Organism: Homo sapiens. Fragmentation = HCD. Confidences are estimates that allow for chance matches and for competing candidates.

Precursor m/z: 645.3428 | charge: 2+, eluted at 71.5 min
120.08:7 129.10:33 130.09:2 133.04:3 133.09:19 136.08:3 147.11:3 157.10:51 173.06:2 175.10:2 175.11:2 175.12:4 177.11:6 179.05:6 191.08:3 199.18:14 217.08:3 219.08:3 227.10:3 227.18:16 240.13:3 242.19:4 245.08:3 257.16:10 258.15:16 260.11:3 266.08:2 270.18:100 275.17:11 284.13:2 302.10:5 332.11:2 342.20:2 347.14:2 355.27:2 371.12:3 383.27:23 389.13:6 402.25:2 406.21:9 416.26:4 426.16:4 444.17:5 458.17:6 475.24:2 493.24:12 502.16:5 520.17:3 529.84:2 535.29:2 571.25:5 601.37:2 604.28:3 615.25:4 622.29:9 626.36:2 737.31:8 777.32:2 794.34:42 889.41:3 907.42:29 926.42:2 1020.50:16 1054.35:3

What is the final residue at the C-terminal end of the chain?
It is lysine (K).

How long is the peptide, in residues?
Residues: 11.

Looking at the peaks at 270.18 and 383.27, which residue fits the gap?
The spacing of 113.09 matches leucine or isoleucine (L/I), whose residue mass is 113.08.

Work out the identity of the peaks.
129.10,a1
130.09,y1-NH3
147.11,y1
157.10,b1
173.06,internal-GD
191.08,internal-SM-CO
199.18,internal-LL-CO
217.08,internal-ES
219.08,internal-SM
227.18,internal-LL
242.19,a2
245.08,internal-DE
257.16,y2-H2O
258.15,y2-NH3
260.11,internal-MQ
270.18,b2
275.17,y2
302.10,internal-GDE
332.11,internal-DES
347.14,internal-SMQ
355.27,a3
383.27,b3
389.13,internal-GDES
406.21,y3
475.24,y4-H2O
493.24,y4
604.28,y5-H2O
622.29,y5
737.31,y6
794.34,y7
889.41,y8-H2O
907.42,y8
1020.50,y9

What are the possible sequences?
(carb)-LLLLGDESMQK - 99%

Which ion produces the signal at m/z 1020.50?
That's y9 at m/z 1020.50, in other words the last 9 residues (LLGDESMQK), charge 1+.

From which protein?
Rap1 GTPase-GDP dissociation stimulator 1 (RAP1GDS1, P52306), residues 298 to 308.

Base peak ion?
For m/z 270.18, the assignment is b2: the first 2 residues (LL), charge 1+.

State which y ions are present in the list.
y1, y2, y3, y4, y5, y6, y7, y8 and y9.